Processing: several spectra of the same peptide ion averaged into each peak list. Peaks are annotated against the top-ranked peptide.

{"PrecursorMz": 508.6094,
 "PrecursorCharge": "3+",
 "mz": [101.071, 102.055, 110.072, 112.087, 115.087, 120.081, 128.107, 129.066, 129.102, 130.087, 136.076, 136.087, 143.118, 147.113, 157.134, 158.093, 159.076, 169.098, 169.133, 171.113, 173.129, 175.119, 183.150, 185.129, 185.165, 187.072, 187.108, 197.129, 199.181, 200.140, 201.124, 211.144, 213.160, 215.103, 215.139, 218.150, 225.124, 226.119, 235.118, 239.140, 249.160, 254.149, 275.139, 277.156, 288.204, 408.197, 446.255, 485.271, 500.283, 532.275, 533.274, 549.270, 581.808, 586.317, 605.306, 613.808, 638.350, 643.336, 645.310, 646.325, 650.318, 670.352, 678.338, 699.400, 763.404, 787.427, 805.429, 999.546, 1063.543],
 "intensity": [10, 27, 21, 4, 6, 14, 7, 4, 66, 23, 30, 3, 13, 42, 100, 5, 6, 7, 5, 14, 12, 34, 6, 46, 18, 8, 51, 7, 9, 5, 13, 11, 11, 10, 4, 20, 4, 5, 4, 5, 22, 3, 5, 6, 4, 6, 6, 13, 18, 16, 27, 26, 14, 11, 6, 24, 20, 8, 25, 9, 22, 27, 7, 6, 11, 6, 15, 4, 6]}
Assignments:
- y1 +K, 147.113
- y2 +A, 218.150
- y5 +PSM(+15.99), 549.270
- y5++, 275.139
- y6 +T, 650.318
- y7 +I, 763.404
- y8++ +K, 446.255
- y10 +GD, 1063.543
- y10++, 532.275
- y11++ +Y, 613.808
- y12++ +L, 670.352
- b2 +AI, 185.129
- y1-H2O, 129.102
- y1-NH3, 130.087
- y2-H2O, 200.140
- y2-NH3, 201.124
- y5-CH4SO, 485.271
- y6-CH4SO, 586.317
- y7-CH4SO, 699.400
- y10-CH4SO, 999.546
- y11-CH4SO++, 581.808
- y12-CH4SO++, 638.350
- b5-H2O, 500.283
- a2, 157.134
- int IT-H2O, 197.129
- int IT, 215.139
- int LY-CO, 249.160
- int LY, 277.156
- imm(Y), 136.076
Putative IDs: {"AILYGDKITPSM(+15.99)AK": "99%"}
Explained intensity: 58%
Protein: UvrABC system protein B (uvrB, P0A8F8)
Order not fixed by the main ion series: A1-I2, G5-D6, P10-M12

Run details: The sample under study is from Escherichia coli. The peptide ions were fragmented by HCD.